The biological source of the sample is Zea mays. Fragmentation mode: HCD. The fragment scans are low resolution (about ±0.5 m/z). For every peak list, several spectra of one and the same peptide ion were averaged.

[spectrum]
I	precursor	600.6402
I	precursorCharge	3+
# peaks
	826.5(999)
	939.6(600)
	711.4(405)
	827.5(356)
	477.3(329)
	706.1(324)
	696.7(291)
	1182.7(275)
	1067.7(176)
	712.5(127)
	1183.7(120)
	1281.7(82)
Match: FIEEVDKIDAYTQTK, very high
Theoretical neutral mass: 1798.8989 Da | Intensity explained: 84% | Backbone bonds with an ion: 8 of 14
Peaks accounted for:
mz,ion
477.3,y4
706.1,y12 2+
711.4,y6
712.5,y6 13C
826.5,y7
939.6,y8
1067.7,y9
1182.7,y10
1183.7,y10 13C
1281.7,y11